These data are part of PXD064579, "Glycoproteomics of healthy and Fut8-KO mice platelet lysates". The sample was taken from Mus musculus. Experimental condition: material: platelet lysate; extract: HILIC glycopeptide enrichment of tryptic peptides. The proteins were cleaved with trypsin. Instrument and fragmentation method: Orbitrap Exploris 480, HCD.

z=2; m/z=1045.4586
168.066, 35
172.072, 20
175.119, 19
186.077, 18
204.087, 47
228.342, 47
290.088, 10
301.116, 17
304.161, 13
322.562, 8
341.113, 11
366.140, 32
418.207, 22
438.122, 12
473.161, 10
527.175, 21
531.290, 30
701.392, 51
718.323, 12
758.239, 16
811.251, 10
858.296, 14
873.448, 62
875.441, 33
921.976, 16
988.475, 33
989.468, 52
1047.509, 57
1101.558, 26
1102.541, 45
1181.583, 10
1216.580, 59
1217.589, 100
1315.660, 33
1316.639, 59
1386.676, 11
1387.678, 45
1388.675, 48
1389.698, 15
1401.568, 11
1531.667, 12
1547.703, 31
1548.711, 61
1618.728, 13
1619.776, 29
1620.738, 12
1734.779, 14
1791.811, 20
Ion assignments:
y1: 175.119
y2: 304.161
y3: 418.207
y4: 531.290
y6: 701.392
y8: 873.448
y9: 988.475
y10: 1101.558
y11: 1216.580
y12: 1315.660
y13: 1386.676
b2: 172.072
b3: 301.116
b5: 473.161
b4-NH3: 341.113
b6-NH3: 527.175
b8-NH3: 758.239
Interpretation: NGEGDAC(cam)AVDIDGDGILNER
Confidence in the match: 99%
Mods: carbamidomethylation on C7
Formula: C82H132N26O36S
Calculated monoisotopic mass: 2088.9018 Da
Mass error: +0.4 ppm
Share of listed intensity explained: 33%
Bond coverage: 14 of 19
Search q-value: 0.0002
Taxon: Mus musculus
Residues the ladder does not order: N1-G2, G4-D5, A6-C7, G13-D14, G15-I16